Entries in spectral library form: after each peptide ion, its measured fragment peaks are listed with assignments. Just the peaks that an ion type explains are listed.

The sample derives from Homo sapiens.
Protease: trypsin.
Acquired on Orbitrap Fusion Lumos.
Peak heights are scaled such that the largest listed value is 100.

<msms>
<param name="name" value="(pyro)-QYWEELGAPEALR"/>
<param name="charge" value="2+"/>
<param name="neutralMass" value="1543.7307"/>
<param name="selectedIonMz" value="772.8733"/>
<data>
<pt mz="136.075" rel_int="8" assignment="imm(Y)"/>
<pt mz="159.091" rel_int="41" assignment="imm(W)"/>
<pt mz="175.119" rel_int="14" assignment="y1+"/>
<pt mz="242.149" rel_int="9" assignment="int. LGA"/>
<pt mz="259.093" rel_int="16" assignment="int. EE"/>
<pt mz="316.130" rel_int="30" assignment="int. WE"/>
<pt mz="445.172" rel_int="15" assignment="int. WEE"/>
<pt mz="461.180" rel_int="27" assignment="b3+"/>
<pt mz="585.337" rel_int="81" assignment="y5+"/>
<pt mz="590.224" rel_int="17" assignment="b4+"/>
<pt mz="656.367" rel_int="18" assignment="y6+"/>
<pt mz="713.394" rel_int="100" assignment="y7+"/>
<pt mz="719.258" rel_int="10" assignment="b5+"/>
<pt mz="826.478" rel_int="15" assignment="y8+"/>
<pt mz="955.526" rel_int="33" assignment="y9+"/>
</data>
</msms>
How sure: very strong, 99%